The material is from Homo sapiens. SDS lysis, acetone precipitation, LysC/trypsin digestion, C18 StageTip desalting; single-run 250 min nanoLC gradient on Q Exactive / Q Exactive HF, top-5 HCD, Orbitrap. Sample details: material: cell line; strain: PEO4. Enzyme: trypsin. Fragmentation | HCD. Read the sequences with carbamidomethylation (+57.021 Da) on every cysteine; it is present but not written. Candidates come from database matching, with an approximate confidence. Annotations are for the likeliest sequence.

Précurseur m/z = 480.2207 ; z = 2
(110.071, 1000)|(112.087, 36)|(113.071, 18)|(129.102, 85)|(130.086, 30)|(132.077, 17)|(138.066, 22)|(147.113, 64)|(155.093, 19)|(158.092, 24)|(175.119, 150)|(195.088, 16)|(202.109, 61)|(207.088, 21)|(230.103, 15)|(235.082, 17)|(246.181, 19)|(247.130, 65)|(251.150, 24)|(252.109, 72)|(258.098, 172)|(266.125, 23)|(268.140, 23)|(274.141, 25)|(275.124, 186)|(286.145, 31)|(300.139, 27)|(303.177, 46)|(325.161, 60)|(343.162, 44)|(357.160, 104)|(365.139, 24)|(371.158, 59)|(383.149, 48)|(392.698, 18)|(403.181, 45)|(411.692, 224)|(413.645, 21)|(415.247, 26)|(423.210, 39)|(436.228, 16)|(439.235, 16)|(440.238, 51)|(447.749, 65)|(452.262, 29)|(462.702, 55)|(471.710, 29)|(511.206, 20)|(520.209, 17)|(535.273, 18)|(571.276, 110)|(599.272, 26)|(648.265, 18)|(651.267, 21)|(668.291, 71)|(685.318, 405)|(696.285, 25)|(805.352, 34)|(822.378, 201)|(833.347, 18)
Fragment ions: 175.119 [y_1 +R], 303.177 [y_2 +Q], 440.238 [y_3 +H], 571.276 [y_4 +M], 286.145 [y_4^2], 685.318 [y_5 +N], 343.162 [y_5^2], 822.378 [y_6 +H], 411.692 [y_6^2], 275.124 [b_2 +HH], 520.209 [b_4 +NM], 158.092 [y_1-NH3], 423.210 [y_3-NH3], 668.291 [y_5-NH3], 805.352 [y_6-NH3], 403.181 [y_6-NH3^2], 371.158 [b_3-H2O], 247.130 [a_2], 471.710 [parent-NH3^2], 252.109 [HN internal], 266.125 [HQ internal], 383.149 [HNM internal], 511.206 [NMHQ internal], 110.071 [Imm-H], 112.087 [Imm-R-NH3]
Potential peptides:
1. HHNMHQR (confidence 0.99)
Chemical formula: C38H58N18O10S
Share of listed intensity explained: 71%
Precursor neutral mass: 958.427 Da